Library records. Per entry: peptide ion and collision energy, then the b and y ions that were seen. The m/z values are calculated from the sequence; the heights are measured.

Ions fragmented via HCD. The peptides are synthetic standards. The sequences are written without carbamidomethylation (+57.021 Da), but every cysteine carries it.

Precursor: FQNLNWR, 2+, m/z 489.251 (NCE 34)
175.119	0.18 (y1+)
276.134	0.17 (b2+)
361.198	0.10 (y2+)
390.177	0.09 (b3+)
475.241	0.21 (y3+)
588.325	0.19 (y4+)
702.368	1.00 (y5+)
830.427	0.16 (y6+)

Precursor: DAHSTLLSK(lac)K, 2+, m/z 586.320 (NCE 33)
147.113	0.28 (y1+)
187.071	0.02 (b2+)
324.130	0.63 (b3+)
347.229	0.38 (y2+)
411.162	0.18 (b4+)
434.261	0.45 (y3+)
493.287	0.70 (y8++)
512.210	0.13 (b5+)
528.806	0.09 (y9++)
547.345	0.24 (y4+)
625.294	0.20 (b6+)
660.429	0.17 (y5+)
738.378	0.18 (b7+)
761.477	0.37 (y6+)
825.410	0.09 (b8+)
848.509	1.00 (y7+)
985.568	0.08 (y8+)
1025.526	0.04 (b9+)

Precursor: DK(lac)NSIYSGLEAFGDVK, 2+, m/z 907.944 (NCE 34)
147.113	0.24 (y1+)
246.181	0.37 (y2+)
316.150	1.00 (b2+)
361.208	0.06 (y3+)
418.230	0.36 (y4+)
430.193	0.51 (b3+)
517.225	0.34 (b4+)
565.298	0.37 (y5+)
630.309	0.03 (b5+)
636.335	0.36 (y6+)
765.378	0.24 (y7+)
878.462	0.08 (y8+)
935.483	0.29 (y9+)
1022.515	0.48 (y10+)
1185.579	0.83 (y11+)
1298.663	0.19 (y12+)
1385.695	0.14 (y13+)
1499.738	0.11 (y14+)

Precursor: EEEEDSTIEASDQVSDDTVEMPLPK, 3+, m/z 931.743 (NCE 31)
147.113	0.09 (y1+)
244.166	1.00 (y2+)
259.092	0.21 (b2+)
357.250	0.12 (y3+)
388.135	0.10 (b3+)
407.231	0.01 (y7++)
454.302	0.51 (y4+)
517.178	0.05 (b4+)
585.343	0.35 (y5+)
632.205	0.10 (b5+)
714.385	0.40 (y6+)
719.237	0.08 (b6+)
813.454	0.22 (y7+)
820.284	0.05 (b7+)
933.368	0.18 (b8+)
1029.529	0.11 (y9+)
1062.411	0.05 (b9+)
1133.448	0.05 (b10+)
1144.555	0.18 (y10+)
1231.588	0.69 (y11+)
1330.656	0.12 (y12+)
1463.566	0.03 (b13+)
1562.634	0.04 (b14+)
1573.741	0.03 (y14+)
1660.773	0.03 (y15+)

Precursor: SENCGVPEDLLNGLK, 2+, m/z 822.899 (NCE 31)
147.113	0.24 (y1+)
217.082	0.21 (b2+)
260.197	0.05 (y2+)
317.218	0.07 (y3+)
331.125	0.14 (b3+)
431.261	0.16 (y4+)
491.155	0.03 (b4+)
544.345	0.11 (y5+)
548.177	0.10 (b5+)
549.314	0.01 (y10++)
647.245	0.09 (b6+)
657.429	0.07 (y6+)
772.456	0.13 (y7+)
998.552	1.00 (y9+)
1097.620	0.02 (y10+)
1154.642	0.06 (y11+)
1498.684	0.02 (b14+)